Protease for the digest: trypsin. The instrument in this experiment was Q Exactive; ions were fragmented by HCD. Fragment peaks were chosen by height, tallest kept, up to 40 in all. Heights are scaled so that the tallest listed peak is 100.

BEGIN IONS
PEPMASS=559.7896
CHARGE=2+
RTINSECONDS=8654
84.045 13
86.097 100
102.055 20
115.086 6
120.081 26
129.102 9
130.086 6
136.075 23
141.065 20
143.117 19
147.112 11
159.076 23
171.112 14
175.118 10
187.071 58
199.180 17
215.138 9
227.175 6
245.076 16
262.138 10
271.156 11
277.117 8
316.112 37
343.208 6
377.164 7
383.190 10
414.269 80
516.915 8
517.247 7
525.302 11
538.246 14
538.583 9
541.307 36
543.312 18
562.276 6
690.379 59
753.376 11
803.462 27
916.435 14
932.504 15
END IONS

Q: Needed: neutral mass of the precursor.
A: Computed: 1117.565 Da. Method: (m/z − 1.00728) × 2.

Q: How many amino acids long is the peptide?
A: 10 residues.

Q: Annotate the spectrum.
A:
y1+ +K 147.112
y4+ +PGI 414.269
y5+ +E 543.312
y6+ +F 690.379
y7+ +L 803.462
y8+ +E 932.504
b2+ +AD 187.071
b3+ +E 316.112
y1-H2O+ 129.102
y1-NH3+ 130.086
y5-H2O+ 525.302
a2+ 159.076
internal GI-CO 143.117
internal GI 171.112
internal DE 245.076
internal FE 277.117
immonium E-H2O 84.045
immonium L/I 86.097
immonium E 102.055
immonium F 120.081

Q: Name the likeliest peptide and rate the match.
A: ADELFEPGIK
Probability correct: 0.99

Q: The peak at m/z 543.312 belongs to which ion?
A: m/z 543.312 is identified as y5+, representing the last 5 residues (EPGIK), charge 1+.

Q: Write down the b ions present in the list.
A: b2 and b3.